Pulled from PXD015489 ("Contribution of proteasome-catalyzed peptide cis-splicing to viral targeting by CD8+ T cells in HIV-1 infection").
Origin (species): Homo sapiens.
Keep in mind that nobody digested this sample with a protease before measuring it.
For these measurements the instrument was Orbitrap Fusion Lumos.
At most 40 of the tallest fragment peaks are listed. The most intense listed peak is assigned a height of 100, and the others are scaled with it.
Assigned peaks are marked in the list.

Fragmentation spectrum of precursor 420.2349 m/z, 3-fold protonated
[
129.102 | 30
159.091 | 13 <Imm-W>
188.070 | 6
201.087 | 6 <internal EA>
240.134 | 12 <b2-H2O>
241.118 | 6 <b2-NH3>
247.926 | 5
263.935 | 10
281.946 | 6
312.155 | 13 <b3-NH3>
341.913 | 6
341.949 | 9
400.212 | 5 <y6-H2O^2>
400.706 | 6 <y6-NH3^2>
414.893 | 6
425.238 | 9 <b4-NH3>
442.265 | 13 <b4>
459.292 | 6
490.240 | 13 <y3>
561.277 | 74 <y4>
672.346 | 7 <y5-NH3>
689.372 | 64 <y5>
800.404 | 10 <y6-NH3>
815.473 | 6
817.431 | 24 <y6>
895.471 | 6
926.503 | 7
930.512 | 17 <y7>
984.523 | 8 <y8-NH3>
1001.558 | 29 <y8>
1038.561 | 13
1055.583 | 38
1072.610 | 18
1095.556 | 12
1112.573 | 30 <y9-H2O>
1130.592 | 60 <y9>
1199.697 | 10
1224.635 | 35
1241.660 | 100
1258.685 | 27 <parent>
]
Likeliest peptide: KEALQKAREW [near certain, 99%]
Cleavages seen: 7 of 9; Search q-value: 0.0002; From protein: Lysine-specific demethylase 5A (KDM5A, P29375)